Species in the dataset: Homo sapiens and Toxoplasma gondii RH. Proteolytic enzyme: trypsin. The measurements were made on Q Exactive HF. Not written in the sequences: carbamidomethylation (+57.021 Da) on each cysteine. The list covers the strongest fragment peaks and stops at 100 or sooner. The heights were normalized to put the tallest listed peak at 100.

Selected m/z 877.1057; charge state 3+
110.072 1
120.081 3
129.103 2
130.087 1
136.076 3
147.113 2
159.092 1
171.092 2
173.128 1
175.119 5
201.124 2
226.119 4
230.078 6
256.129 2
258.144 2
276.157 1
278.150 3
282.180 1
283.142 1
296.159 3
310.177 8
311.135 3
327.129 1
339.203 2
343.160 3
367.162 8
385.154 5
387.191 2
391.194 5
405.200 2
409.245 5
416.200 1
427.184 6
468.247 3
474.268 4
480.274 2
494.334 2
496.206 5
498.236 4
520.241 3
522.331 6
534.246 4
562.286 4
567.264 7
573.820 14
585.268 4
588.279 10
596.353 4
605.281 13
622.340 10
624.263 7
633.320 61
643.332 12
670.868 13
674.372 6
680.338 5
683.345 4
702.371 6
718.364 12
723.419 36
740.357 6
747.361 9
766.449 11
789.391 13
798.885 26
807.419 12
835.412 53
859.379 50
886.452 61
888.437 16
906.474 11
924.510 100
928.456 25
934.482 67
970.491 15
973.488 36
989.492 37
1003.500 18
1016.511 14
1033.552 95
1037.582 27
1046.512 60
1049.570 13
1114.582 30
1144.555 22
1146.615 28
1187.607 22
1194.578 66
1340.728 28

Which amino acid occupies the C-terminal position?
Residue: lysine (K).

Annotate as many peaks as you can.
147.113 (y1), 276.157 (y2), 405.200 (y3), 534.246 (y4), 605.281 (y5), 718.364 (y6), 789.391 (y7), 886.452 (y8), 973.488 (y9), 798.885 (y15++), 385.154 (b3), 498.236 (b4), 585.268 (b5), 835.412 (b7), 934.482 (b8), 1033.552 (b9), 1187.607 (b11), 129.103 (y1-H2O), 130.087 (y1-NH3), 258.144 (y2-H2O), 387.191 (y3-H2O), 1194.578 (y22-NH3++), 567.264 (b5-H2O), 680.338 (b6-H2O), 1016.511 (b9-NH3), 807.419 (a7), 256.129 (int SPA), 282.180 (int PAL), 367.162 (int PGPD), 496.206 (int PGPDE), 624.263 (int PGPDEQ), 110.072 (H immonium)

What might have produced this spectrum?
(pyro)-QLCLSLHVVPGPDEQSPALAEEEK
Conf.: 0.99

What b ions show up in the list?
b3, b4, b5, b7, b8, b9 and b11.